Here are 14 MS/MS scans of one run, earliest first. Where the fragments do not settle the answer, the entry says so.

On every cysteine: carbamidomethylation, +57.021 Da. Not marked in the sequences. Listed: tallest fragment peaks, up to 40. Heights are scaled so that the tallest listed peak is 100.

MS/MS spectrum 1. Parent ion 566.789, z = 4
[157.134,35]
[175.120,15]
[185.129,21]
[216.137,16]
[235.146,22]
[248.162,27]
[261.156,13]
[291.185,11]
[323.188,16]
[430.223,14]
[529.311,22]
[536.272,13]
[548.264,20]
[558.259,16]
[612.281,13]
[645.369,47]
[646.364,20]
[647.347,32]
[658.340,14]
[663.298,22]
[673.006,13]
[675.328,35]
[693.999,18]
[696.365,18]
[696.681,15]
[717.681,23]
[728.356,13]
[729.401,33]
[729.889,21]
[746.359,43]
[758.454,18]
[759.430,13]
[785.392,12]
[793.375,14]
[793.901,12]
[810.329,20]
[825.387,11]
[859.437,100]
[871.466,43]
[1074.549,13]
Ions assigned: y2 +TK = 248.162 | y6 = 647.347 | y10 = 1074.549 | y19+++ = 693.999 | y20+++ +A = 717.681 | b2 +IA = 185.129 | b8 = 859.437 | b8++ = 430.223 | a2 = 157.134
Best hit: IASGRPYNPSM[Oxidation]SKPDGWGVTK (strong)
Molecular formula: C99H154N28O31S | Monoisotopic mass: 2263.1056 Da | Matched intensity: 31% | Cleavages seen: 6 of 20 | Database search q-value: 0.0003 | Source protein: Betaine--homocysteine S-methyltransferase 1 (BHMT, Q93088) | Observed mass: 2263.127 Da

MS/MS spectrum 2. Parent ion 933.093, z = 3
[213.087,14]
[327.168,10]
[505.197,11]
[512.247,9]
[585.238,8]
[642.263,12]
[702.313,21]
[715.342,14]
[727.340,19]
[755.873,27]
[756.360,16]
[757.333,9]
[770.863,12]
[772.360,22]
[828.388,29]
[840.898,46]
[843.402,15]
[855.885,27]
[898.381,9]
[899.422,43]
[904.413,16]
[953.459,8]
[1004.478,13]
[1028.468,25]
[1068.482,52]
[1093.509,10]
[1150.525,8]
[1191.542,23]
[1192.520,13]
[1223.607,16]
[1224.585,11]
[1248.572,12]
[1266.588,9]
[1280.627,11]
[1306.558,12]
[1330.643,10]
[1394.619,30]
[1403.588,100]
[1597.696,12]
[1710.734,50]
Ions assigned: y4 = 512.247 | y6 +SQ = 727.340 | y7 +T = 828.388 | y8 +A = 899.422 | y9 +E = 1028.468 | y10 +Y = 1191.542 | y11 +D = 1306.558 | y12 +P = 1403.588 | y12++ = 702.313 | b9 = 953.459 | b10 +D = 1068.482 | b12 +PT = 1266.588 | b13 +Q = 1394.619 | y13-H2O++ = 757.333 | b10-CH4SO = 1004.478 | b12-H2O = 1248.572 | b13-CH4SO = 1330.643 | int(DP) = 213.087 | int(PTQ) = 327.168 | int(PDYE) = 505.197
Best hit: AVAQLHGM[Oxidation]EDPTQPDYEATSQSYSR (strong)
Molecular formula: C117H177N33O45S | Monoisotopic mass: 2796.2297 Da | Matched intensity: 56% | Cleavages seen: 11 of 24 | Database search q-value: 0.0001 | Source protein: Hydroxyproline dehydrogenase (PRODH2, Q9UF12) | Observed mass: 2796.257 Da

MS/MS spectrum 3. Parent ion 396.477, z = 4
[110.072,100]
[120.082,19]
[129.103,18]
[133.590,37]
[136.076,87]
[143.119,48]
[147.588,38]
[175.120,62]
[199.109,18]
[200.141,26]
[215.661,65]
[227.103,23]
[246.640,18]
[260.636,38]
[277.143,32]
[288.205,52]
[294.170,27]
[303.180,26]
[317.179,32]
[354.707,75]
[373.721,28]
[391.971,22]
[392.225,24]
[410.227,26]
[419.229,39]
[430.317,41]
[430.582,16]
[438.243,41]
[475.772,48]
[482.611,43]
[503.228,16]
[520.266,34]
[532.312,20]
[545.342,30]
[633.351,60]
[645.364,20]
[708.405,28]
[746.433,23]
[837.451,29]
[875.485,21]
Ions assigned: y1 +R = 175.120 | y4 +AHH = 520.266 | y4++ = 260.636 | y5 +I = 633.351 | y5++ = 317.179 | y6 +L = 746.433 | y6++ = 373.721 | parent-H2O++++ = 391.971 | imm(H) = 110.072 | imm(F) = 120.082 | parent-H2O++++ isotope = 392.225
Best hit: SFCVKSKLIAHHR (strong)
Molecular formula: C70H115N23O17S | Monoisotopic mass: 1581.8562 Da | Matched intensity: 30% | Cleavages seen: 4 of 12 | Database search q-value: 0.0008 | Source protein: Zinc finger protein 37A (ZNF37A, P17032) | Observed mass: 1581.879 Da

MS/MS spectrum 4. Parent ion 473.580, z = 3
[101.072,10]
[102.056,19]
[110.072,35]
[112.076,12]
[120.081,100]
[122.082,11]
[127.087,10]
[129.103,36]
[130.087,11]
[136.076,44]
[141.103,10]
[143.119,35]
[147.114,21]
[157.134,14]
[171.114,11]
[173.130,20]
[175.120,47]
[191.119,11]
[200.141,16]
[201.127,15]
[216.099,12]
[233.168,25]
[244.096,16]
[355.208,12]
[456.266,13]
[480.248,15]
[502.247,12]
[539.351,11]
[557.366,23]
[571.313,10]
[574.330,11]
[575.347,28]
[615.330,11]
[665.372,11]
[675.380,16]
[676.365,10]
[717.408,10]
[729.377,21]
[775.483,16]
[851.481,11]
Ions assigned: y1 +K = 147.114 | y3 +HA = 355.208 | y4 +M[Oxidation] = 502.247 | y5 +I = 615.330 | y6 +N = 729.377 | y1-H2O = 129.103 | y1-NH3 = 130.087 | y2-H2O = 200.141 | y2-NH3 = 201.127 | y8-CH4SO = 851.481 | a2 = 233.168 | imm(E) = 102.056 | imm(H) = 110.072 | imm(F) = 120.081
Best hit: IFNESVNIM[Oxidation]HAK (strong)
Molecular formula: C62H99N17O19S | Monoisotopic mass: 1417.7024 Da | Matched intensity: 44% | Cleavages seen: 5 of 11 | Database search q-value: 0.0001 | Observed mass: 1417.718 Da

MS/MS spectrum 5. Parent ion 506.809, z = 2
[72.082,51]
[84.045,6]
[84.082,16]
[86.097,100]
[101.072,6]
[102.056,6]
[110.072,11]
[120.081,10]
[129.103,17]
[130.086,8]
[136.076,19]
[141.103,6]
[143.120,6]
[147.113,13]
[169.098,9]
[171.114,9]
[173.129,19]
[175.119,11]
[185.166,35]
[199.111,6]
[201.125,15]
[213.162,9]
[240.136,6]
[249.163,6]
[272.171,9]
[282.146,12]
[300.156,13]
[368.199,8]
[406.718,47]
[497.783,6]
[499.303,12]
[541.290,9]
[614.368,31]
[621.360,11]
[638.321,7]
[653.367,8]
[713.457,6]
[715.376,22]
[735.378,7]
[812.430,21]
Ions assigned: y1 +R = 175.119 | y2 +P = 272.171 | y6 = 614.368 | y4-NH3++ = 199.111 | b6-NH3 = 653.367 | int(AAP) = 240.136 | imm(K-NH3) = 84.082 | imm(L/I) = 86.097
Best hit: KNRSLAAPR (strong)
Molecular formula: C42H77N17O12 | Monoisotopic mass: 1011.5938 Da | Matched intensity: 30% | Cleavages seen: 3 of 8 | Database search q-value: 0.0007 | Source protein: Four and a half LIM domains protein 1 (FHL1, Q13642) | Observed mass: 1011.603 Da

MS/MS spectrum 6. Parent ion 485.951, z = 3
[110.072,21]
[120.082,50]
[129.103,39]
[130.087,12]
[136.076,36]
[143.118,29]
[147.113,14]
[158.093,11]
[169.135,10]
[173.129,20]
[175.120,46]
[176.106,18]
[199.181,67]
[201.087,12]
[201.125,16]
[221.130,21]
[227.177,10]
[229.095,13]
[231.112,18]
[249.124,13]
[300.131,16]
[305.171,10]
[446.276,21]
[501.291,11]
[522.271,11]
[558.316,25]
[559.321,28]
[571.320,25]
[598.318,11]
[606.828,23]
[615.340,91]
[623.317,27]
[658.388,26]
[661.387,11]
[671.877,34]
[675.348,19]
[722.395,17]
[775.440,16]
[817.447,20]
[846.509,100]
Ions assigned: y1 +K = 147.113 | y7 = 817.447 | y10++ +QGL = 558.316 | y12++ +VQ = 671.877 | y1-H2O = 129.103 | y1-NH3 = 130.087
Best hit: LVQQGLLTPDMLK (strong)
Molecular formula: C65H114N16O19S | Monoisotopic mass: 1454.8167 Da | Matched intensity: 14% | Cleavages seen: 4 of 12 | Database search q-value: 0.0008 | Source protein: ATP-dependent RNA helicase SUPV3L1, mitochondrial (SUPV3L1, Q8IYB8) | Observed mass: 1454.831 Da

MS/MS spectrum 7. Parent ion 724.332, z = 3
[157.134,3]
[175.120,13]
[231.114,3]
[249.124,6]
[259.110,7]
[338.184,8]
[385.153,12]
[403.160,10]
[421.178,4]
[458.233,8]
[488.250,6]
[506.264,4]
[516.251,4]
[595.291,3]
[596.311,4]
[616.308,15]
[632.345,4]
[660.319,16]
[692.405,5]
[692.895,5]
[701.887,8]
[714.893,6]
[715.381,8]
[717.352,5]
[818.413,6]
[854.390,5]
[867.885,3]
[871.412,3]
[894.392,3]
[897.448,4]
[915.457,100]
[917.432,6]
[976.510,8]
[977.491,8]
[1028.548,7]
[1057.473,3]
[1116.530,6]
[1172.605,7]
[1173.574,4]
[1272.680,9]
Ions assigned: y1 +R = 175.120 | y2 +Y = 338.184 | y5 +AAD = 595.291 | y19++ = 1057.473 | b9 = 854.390
Best hit: GPVSGTEPEPVYSM[Oxidation]EAADYR (strong)
Molecular formula: C93H139N23O35S | Monoisotopic mass: 2169.9525 Da | Matched intensity: 9% | Cleavages seen: 5 of 19 | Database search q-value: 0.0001 | Source protein: Src substrate cortactin (CTTN, Q14247) | Observed mass: 2169.974 Da
Likely interfering peptide: EFGSLPTTPSEQR, 2+, precursor 724.86. Ions: y5 = 616.308 | y6 = 717.352 | y8 = 915.457 | y9 = 1028.548

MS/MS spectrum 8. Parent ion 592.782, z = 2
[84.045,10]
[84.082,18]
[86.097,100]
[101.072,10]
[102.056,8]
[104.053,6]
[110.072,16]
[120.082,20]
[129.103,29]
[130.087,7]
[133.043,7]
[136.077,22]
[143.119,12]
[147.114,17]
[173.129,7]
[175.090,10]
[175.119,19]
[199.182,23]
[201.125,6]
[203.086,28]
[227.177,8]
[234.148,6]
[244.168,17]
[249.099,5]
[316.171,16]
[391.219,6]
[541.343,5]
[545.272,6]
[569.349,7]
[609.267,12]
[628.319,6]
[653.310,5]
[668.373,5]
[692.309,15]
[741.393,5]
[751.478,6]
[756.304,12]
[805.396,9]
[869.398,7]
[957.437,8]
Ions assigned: y1 +R = 175.119 | y5 = 609.267 | y6 +M[Oxidation] = 756.304 | y7 +L = 869.398 | b2 +MA = 203.086 | b3 +L = 316.171 | y5-CH4SO = 545.272 | y6-CH4SO = 692.309 | y7-CH4SO = 805.396 | a2 = 175.090 | imm(E-H2O) = 84.045 | imm(L/I) = 86.097 | imm(E) = 102.056 | imm(M) = 104.053
Best hit: MALLM[Oxidation]AEM[Oxidation]SR (very strong)
Molecular formula: C47H85N13O16S3 | Monoisotopic mass: 1183.5399 Da | Matched intensity: 47% | Cleavages seen: 5 of 9 | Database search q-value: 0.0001 | Source protein: Vinculin (VCL, P18206) | Observed mass: 1183.549 Da

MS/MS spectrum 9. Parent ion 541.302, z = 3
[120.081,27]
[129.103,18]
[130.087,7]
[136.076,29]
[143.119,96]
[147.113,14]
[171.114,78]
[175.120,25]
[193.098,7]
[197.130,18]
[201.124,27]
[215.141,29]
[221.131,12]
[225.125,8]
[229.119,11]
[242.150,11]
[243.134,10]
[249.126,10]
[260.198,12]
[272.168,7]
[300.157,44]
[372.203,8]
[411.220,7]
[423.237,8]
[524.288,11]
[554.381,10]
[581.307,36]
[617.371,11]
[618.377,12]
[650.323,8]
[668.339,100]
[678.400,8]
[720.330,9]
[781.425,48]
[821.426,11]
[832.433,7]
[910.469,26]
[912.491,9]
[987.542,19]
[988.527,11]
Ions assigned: y1 +K = 147.113 | y2 +L = 260.198 | y9 = 987.542 | b2 +VE = 229.119 | y1-H2O = 129.103 | y1-NH3 = 130.087 | a2 = 201.124
Best hit: VEGIVHPTTAEIDLK (strong)
Molecular formula: C72H120N18O24 | Monoisotopic mass: 1620.8723 Da | Matched intensity: 13% | Cleavages seen: 4 of 14 | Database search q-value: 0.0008 | Source protein: Core histone macro-H2A.2 (MACROH2A2, Q9P0M6) | Observed mass: 1620.884 Da
Likely interfering peptide: GLEISGTFTR, 2+, precursor 540.79. Ions: b2 = 171.114 | y1 = 175.120 | b3 = 300.157 | y3 = 423.237 | y5 = 581.307 | y6 = 668.339 | y7 = 781.425 | y8 = 910.469

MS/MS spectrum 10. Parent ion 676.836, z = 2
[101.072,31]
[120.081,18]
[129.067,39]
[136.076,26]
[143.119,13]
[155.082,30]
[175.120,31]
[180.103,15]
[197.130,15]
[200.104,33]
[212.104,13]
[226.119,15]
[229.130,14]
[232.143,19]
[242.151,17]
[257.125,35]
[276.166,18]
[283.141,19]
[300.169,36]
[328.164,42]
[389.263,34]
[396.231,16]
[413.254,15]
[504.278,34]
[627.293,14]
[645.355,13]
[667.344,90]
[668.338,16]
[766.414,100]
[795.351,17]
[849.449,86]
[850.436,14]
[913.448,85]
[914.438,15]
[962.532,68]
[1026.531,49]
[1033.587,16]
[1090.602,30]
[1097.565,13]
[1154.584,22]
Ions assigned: y1 +R = 175.120 | y2 +G = 232.143 | y11++ = 627.293 | b2 +VP = 197.130 | b6 = 645.355 | imm(F) = 120.081
Best hit: VPTFLSM[Oxidation]DVDGR (moderate)
Observed mass: 1351.657 Da
Likely interfering peptide: GAAGALM[Oxidation]VYDITR, 2+, precursor 677.35. Ions: b2 = 129.067 | b3 = 200.104 | b4 = 257.125 | y2 = 276.166 | b5 = 328.164 | y4 = 504.278 | y5 = 667.344 | y6 = 766.414 | y7 = 913.448 | y8 = 1026.531 | y9 = 1097.565 | y10 = 1154.584

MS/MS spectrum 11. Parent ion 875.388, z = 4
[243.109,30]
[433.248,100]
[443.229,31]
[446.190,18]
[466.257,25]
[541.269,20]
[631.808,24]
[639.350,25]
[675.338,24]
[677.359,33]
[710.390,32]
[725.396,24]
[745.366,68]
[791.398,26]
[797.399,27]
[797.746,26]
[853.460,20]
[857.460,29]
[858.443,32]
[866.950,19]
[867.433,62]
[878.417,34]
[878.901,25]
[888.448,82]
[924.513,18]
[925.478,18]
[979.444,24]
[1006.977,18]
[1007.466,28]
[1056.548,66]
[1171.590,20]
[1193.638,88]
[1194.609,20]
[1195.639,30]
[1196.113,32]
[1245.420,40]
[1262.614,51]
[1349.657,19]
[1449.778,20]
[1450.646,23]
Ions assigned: y4 = 466.257 | y6 +PN = 677.359 | y7 +N = 791.398 | y8 +P = 888.448 | y11 +PNY = 1262.614 | y11++ = 631.808 | y12 +S = 1349.657 | y12++ = 675.338 | y16++ = 878.417 | y19++ +GSI = 1006.977 | b11 = 1245.420
Best hit: FESSM[Oxidation]EECGGDLQGSIGTFTSPNYPNPNPHGR (strong)
Molecular formula: C147H216N42O54S2 | Monoisotopic mass: 3497.4888 Da | Matched intensity: 28% | Cleavages seen: 9 of 31 | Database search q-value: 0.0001 | Source protein: Cubilin (CUBN, O60494) | Observed mass: 3497.523 Da

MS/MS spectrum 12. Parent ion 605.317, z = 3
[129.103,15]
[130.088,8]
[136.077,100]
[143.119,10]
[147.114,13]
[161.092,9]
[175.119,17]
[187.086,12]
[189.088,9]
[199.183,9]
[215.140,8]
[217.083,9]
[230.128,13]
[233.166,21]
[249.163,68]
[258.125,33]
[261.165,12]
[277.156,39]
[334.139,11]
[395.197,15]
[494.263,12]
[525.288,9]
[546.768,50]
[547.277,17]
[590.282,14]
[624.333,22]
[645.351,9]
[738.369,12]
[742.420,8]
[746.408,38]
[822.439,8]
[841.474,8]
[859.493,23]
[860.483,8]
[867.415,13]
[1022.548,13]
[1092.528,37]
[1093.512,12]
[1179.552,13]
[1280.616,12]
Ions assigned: y1 +K = 147.114 | y3 +TM[Oxidation] = 395.197 | y4 +V = 494.263 | y8 = 822.439 | b2 +AW = 258.125 | y1-H2O = 129.103 | y1-NH3 = 130.088 | a2 = 230.128
Best hit: AWITGFTGSAGTAVVTM[Oxidation]K (strong)
Molecular formula: C81H128N20O25S | Monoisotopic mass: 1812.9080 Da | Matched intensity: 15% | Cleavages seen: 5 of 17 | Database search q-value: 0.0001 | Source protein: Xaa-Pro aminopeptidase 2 (XPNPEP2, O43895) | Observed mass: 1812.929 Da
Likely interfering peptide: YLLFTSPQENPWGHK, 3+, precursor 606.31. Ions: b2 = 277.156 | y6 = 738.369 | y7 = 867.415 | y9 = 1092.528 | y10 = 1179.552

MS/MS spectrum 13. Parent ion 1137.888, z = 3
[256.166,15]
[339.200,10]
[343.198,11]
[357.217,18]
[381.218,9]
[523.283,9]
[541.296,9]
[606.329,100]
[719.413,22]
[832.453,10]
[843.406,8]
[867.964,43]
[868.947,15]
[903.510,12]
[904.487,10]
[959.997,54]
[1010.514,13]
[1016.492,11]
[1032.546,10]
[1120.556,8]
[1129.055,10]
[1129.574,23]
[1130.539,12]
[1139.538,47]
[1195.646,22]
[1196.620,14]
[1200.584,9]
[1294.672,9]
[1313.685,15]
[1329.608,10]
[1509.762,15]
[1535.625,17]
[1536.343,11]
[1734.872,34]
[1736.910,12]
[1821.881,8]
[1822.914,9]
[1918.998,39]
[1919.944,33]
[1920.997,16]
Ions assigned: y7 = 843.406 | b3 +TQI = 343.198 | y17-NH3++ = 1016.492 | b10-H2O = 1129.574 | b10-NH3 = 1130.539
Best hit: TQIPDTVTQYSELYHDFTTTQVGM[Oxidation]HDIVR (weak)
Observed mass: 3410.642 Da

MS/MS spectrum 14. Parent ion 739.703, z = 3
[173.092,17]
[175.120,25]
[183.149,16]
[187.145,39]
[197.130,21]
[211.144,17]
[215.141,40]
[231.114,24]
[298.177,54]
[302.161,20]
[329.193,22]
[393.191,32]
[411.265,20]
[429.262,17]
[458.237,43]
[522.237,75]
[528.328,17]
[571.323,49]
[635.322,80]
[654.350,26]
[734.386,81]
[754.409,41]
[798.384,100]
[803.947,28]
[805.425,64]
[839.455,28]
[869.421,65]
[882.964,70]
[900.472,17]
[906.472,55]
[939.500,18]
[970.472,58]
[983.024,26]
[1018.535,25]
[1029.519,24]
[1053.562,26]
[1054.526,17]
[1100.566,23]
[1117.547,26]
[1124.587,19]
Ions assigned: y1 +R = 175.120 | y3 +AM[Oxidation] = 393.191 | y4 +E = 522.237 | y5 +L = 635.322 | y6 +Y = 798.384 | y7 +A = 869.421 | y8 +T = 970.472 | y9 +F = 1117.547 | b2 +LT = 215.141 | b9 = 900.472 | b10 +E = 1029.519 | b11 +A = 1100.566 | y3-CH4SO = 329.193 | y4-CH4SO = 458.237 | y5-CH4SO = 571.323 | y6-CH4SO = 734.386 | y7-CH4SO = 805.425 | y8-CH4SO = 906.472 | y10-CH4SO = 1124.587 | b2-H2O = 197.130 | b3-H2O = 298.177 | b4-H2O = 411.265 | a2 = 187.145 | int(TA) = 173.092
Best hit: LTTLVDADAEAFTAYLEAM[Oxidation]R (very strong)
Molecular formula: C97H153N23O34S | Monoisotopic mass: 2216.0671 Da | Matched intensity: 72% | Cleavages seen: 11 of 19 | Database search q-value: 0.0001 | Source protein: Formimidoyltransferase-cyclodeaminase (FTCD, O95954) | Observed mass: 2216.087 Da

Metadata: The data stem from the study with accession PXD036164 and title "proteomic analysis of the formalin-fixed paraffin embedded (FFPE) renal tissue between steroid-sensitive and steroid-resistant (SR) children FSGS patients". Organism: Homo sapiens. Recorded for this sample: material: kidney biopsy, formalin-fixed paraffin-embedded; clinical group: focal segmental glomerulosclerosis (children). The peptides result from digestion with trypsin. Acquired on Q Exactive HF with HCD.